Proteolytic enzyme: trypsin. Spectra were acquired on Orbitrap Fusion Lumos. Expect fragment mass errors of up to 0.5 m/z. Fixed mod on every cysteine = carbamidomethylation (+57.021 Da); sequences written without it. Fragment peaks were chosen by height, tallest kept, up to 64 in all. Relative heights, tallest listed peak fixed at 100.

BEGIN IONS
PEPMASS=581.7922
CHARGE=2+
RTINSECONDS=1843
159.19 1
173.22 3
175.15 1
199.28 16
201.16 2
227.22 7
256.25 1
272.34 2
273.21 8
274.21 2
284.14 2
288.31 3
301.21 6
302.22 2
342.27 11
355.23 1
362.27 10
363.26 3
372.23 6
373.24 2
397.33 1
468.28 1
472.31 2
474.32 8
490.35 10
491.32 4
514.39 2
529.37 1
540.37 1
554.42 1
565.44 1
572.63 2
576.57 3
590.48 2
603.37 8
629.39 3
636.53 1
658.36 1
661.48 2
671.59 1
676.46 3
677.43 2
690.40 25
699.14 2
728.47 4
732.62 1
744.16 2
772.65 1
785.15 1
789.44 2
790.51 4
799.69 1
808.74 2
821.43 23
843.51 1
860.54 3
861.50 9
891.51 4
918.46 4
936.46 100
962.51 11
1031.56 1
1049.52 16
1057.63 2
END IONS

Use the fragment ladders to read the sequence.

Precursor: m/z 581.7922; charge: 2+; neutral mass: 1161.570 Da.

Reading from the C-terminal end, the y series starts at water plus a proton (19.018):
y2 288.31: +269.29 = a gap consistent with L/I + R
y 474.32: +186.01 = a gap consistent with W, or A + D, or E + G, or S + V
y 603.37: +129.05 = E
y 690.40: +87.03 = S
y 821.43: +131.03 = M
y 936.46: +115.03 = D
y 1049.52: +113.06 = L/I
MH+ minus the last y ion: 113.06 = L/I

Here is the b series, read from the N-terminus and starting from a proton (1.007):
b2 227.22: +226.21 = a gap consistent with E + P, or L/I + L/I
b3 342.27: +115.05 = D

These steps get as far as LLDMSE(186.01 Da)(269.29 Da), leaving the gaps open. Read L as L or I.

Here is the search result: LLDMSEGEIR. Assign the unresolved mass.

GE weighs 186.064, for the gap of 186.01.
IR weighs 269.185, for the gap of 269.29.
The peptide's calculated mass is 1161.570 Da.

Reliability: very strong, 99%
Fragment annotation: 288.31 -> y2, 474.32 -> y4, 603.37 -> y5, 690.40 -> y6, 821.43 -> y7, 936.46 -> y8, 1049.52 -> y9, 227.22 -> b2, 342.27 -> b3, 918.46 -> y8-H2O, 728.47 -> b7-H2O, 199.28 -> a2